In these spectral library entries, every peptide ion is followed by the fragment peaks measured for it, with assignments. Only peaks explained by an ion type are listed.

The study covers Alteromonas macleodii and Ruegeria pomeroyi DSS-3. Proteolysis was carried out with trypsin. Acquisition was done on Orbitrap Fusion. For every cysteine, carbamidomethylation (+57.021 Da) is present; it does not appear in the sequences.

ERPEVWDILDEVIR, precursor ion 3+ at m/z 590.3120
• 158.092:21 "y1-NH3"
• 159.091:301 "immonium W"
• 175.118:200 "y1"
• 199.107:16 "int PE-CO"
• 199.180:42 "int IL-CO"
• 201.123:128 "int EV-CO"
• 217.081:19 "int DE-CO"
• 227.102:60 "int PE"
• 227.174:15 "int IL"
• 229.118:92 "int EV"
• 245.076:77 "int DE"
• 268.139:14 "b2-H2O"
• 269.123:114 "b2-NH3"
• 271.176:80 "y2-NH3"
• 286.150:101 "b2"
• 288.202:74 "y2"
• 302.113:144 "int WD"
• 326.170:29 "int PEV"
• 342.201:17 "int DIL"
• 344.144:56 "int DEV"
• 358.159:43 "int LDE"
• 370.244:16 "y3-NH3"
• 372.715:19 "y6²⁺"
• 387.270:137 "y3"
• 390.195:13 "b6-H2O²⁺"
• 399.199:17 "b6²⁺"
• 401.180:16 "int VWD"
• 456.714:45 "b7²⁺"
• 457.226:46 "int DILD"
• 484.250:34 "a4"
• 494.235:33 "b4-H2O"
• 498.305:40 "y4-H2O"
• 512.245:260 "b4"
• 516.313:368 "y4"
• 583.318:97 "a5"
• 593.303:69 "b5-H2O"
• 611.313:370 "b5"
• 627.273:52 "int PEVWD"
• 631.339:817 "y5"
• 727.402:13 "y6-NH3"
• 744.422:607 "y6"
• 769.396:29 "a6"
• 779.381:14 "b6-H2O"
• 797.390:69 "b6"
• 857.506:132 "y7"
• 894.409:40 "b7-H2O"
• 912.418:999 "b7"
• 972.533:155 "y8"
• 1007.485:15 "b8-H2O"
• 1025.502:193 "b8"
• 1158.607:16 "y9"
Confidence: 99%

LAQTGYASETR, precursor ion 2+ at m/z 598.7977
• 157.133:264 "a2"
• 158.093:36 "y1-NH3"
• 175.119:274 "y1"
• 185.128:219 "b2"
• 200.103:123 "int AQ"
• 202.118:29 "int QT-CO"
• 212.102:123 "int QT-H2O"
• 230.113:62 "int QT"
• 259.138:50 "y2-NH3"
• 276.166:370 "y2"
• 313.186:141 "b3"
• 492.240:359 "y4"
• 497.734:354 "y9-H2O²⁺"
• 533.251:36 "y10-H2O²⁺"
• 563.279:594 "y5"
• 726.336:221 "y6"
• 783.364:749 "y7"
• 866.395:47 "y8-H2O"
• 884.409:999 "y8"
• 994.463:55 "y9-H2O"
• 995.438:111 "y9-NH3"
• 1012.463:212 "y9"
• 1083.501:142 "y10"
Confidence: 99%

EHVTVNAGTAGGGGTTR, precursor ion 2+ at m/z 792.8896
• 175.119:62 "y1"
• 201.124:33 "int VT"
• 209.140:38 "int HV-CO"
• 237.134:32 "int HV"
• 239.114:40 "a2"
• 249.098:744 "b2-H2O"
• 267.109:999 "b2"
• 348.167:211 "b3-H2O"
• 366.178:731 "b3"
• 414.234:35 "int VTVN"
• 449.216:291 "b4-H2O"
• 467.225:151 "b4"
• 548.286:193 "y6"
• 566.295:32 "b5"
• 605.301:115 "y7"
• 676.339:107 "y8"
• 728.369:54 "y16²⁺"
• 777.387:38 "y9"
• 783.888:42 "parent-H2O²⁺"
• 834.407:360 "y10"
• 905.451:238 "y11"
• 1019.490:667 "y12"
• 1118.564:252 "y13"
• 1219.601:732 "y14"
• 1318.674:362 "y15"
Confidence: 99%